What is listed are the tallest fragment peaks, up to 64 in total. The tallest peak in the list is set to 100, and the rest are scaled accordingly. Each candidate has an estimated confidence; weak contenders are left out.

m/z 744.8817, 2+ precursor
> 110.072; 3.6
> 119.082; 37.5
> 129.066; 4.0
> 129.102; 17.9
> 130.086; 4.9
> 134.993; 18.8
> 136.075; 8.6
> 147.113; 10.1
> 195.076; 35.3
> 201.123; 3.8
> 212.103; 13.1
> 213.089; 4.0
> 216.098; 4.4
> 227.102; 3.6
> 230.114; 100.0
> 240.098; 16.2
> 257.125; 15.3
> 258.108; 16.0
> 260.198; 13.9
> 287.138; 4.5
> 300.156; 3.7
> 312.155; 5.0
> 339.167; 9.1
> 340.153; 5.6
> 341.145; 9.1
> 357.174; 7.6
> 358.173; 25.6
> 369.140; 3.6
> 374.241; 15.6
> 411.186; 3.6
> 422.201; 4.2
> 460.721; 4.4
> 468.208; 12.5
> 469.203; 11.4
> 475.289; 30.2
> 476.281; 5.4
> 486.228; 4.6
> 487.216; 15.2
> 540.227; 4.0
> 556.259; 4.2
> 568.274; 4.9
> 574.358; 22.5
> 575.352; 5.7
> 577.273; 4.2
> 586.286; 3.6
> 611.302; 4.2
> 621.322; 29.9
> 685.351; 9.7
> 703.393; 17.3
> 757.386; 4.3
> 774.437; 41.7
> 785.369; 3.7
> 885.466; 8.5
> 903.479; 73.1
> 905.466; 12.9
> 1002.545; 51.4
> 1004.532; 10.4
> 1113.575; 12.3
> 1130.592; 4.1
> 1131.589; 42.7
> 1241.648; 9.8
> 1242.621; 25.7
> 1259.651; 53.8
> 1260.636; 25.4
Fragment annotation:
* 147.113 = y1
* 260.198 = y2
* 374.241 = y3
* 475.289 = y4
* 574.358 = y5
* 703.393 = y6
* 774.437 = y7
* 903.479 = y8
* 1002.545 = y9
* 1131.589 = y10
* 1259.651 = y11
* 230.114 = b2
* 358.173 = b3
* 487.216 = b4
* 586.286 = b5
* 129.102 = y1-H2O
* 130.086 = y1-NH3
* 885.466 = y8-H2O
* 1113.575 = y10-H2O
* 1241.648 = y11-H2O
* 1242.621 = y11-NH3
* 621.322 = y11-H2O++
* 685.351 = y12-H2O++
* 212.103 = b2-H2O
* 213.089 = b2-NH3
* 341.145 = b3-NH3
* 469.203 = b4-H2O
* 568.274 = b5-H2O
* 201.123 = int(VT)
* 216.098 = int(TN)
* 257.125 = int(QQ)
* 258.108 = int(QQ(deam))
* 300.156 = int(VEA)
Interpretation: TQQQ(deam)VEAEVTNIK
Certainty: 99%
Elemental formula: C62H105N17O25 | Cleavages seen: 11 of 12 | Source protein: COP9 signalosome complex subunit 7b (COPS7B, Q9H9Q2) | Residues: 205-217 | Taxon: Homo sapiens | Stretches of unproven order: T1-Q2

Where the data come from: The sample was taken from Homo sapiens. The digestion used trypsin. MS/MS fragmentation: HCD.